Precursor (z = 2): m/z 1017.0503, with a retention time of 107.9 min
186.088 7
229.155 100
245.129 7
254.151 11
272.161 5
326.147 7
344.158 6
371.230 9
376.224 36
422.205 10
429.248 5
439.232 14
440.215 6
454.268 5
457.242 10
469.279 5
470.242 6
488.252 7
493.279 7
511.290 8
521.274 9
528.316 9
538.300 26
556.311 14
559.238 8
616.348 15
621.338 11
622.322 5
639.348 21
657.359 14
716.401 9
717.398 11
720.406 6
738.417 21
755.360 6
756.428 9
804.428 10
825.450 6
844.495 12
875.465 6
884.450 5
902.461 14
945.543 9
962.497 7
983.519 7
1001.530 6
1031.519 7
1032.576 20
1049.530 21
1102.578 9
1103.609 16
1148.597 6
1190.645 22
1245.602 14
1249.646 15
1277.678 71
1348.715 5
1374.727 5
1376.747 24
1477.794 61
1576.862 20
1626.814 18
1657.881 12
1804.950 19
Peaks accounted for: 186.088 (b_2), 229.155 (y_2), 245.129 (int. FP), 254.151 (int. GTL-H2O), 272.161 (int. GTL), 326.147 (b_4-H2O), 344.158 (b_4), 371.230 (int. GTLV), 376.224 (y_3), 429.248 (a_5), 439.232 (b_5-H2O), 440.215 (b_5-NH3), 457.242 (b_5), 528.316 (a_6), 538.300 (b_6-H2O), 556.311 (b_6), 639.348 (y_13²⁺), 657.359 (b_7), 716.401 (y_7), 738.417 (b_8-H2O), 756.428 (b_8), 825.450 (b_9-H2O), 844.495 (y_8), 945.543 (y_9), 983.519 (b_11-H2O), 1001.530 (b_11), 1032.576 (y_10), 1103.609 (y_11), 1190.645 (y_12), 1277.678 (y_13), 1374.727 (b_15), 1376.747 (y_14), 1477.794 (y_15), 1576.862 (y_16), 1657.881 (b_18), 1804.950 (b_19)
Candidates, best first: {"GQGTLVTVSSASTKGPSVFPL": 0.99}
Modified residues: none
Chemical formula: C90H149N23O30
Explained intensity: 72%
Bonds covered: 15 of 20
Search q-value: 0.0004
Protein: Immunoglobulin gamma-1 heavy chain (P0DOX5)
Position in protein: 110-130
Precursor neutral mass: 2032.086 Da
Order not shown by the fragments: G1-Q2, G3-T4, P16-V18, P20-L21

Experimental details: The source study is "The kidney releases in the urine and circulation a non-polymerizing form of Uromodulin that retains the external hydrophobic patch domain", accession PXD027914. Sample organism: Homo sapiens. Sample conditions: method: Orbitrap Fusion Lumos, chymotrypsin digest, EThcD. The digestion used chymotrypsin. Spectra were acquired by HCD fragmentation.